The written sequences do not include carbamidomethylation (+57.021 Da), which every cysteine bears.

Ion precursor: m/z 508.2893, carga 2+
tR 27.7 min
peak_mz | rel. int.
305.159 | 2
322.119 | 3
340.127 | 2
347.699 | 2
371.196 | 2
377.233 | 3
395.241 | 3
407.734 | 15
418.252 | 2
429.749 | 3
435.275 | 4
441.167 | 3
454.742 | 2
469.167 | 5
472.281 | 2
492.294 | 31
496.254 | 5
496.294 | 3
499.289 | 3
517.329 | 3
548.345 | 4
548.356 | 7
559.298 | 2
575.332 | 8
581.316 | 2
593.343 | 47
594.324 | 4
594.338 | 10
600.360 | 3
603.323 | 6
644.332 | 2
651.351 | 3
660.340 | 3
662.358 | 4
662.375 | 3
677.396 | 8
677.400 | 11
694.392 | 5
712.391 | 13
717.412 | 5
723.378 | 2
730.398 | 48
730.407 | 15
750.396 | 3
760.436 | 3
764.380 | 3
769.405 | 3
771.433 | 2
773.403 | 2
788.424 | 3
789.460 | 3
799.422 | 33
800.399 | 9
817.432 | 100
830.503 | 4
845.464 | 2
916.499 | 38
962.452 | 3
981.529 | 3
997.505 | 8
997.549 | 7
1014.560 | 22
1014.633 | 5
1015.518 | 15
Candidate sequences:
1) VVSHTGIFR 99%
Mods: none | Mass error: +2.9 ppm | Intensity explained: 60% | Cleavages seen: 7 of 8 | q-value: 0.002 | Protein match: Small ribosomal subunit protein bS1 (D1631_12990, A0A3M7L991) | Precursor neutral mass: 1014.564 Da
Fragment matches: y7+ 817.43; y6+ 730.40; y5+ 593.34; y8+ 916.50; y7-H2O+ 799.42; y4+ 492.29; y6-H2O+ 712.39; y7-NH3+ 800.40; y5-H2O+ 575.33; b7+ 694.39; y3+ 435.28; p-H2O++ 499.29; y2-NH3+ 305.16; b7++ 347.70; y3-NH3+ 418.25; b6+ 581.32

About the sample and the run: The specimen is from Chryseobacterium nematophagum. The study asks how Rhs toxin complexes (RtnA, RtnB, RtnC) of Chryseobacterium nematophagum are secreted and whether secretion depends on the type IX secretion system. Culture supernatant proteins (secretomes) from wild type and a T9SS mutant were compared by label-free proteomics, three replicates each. Recorded for this sample: material: culture supernatant (secreted proteins); time: overnight culture; extract: TCA precipitation. The peptides come from proteins digested with trypsin. Data acquired on timsTOF HT.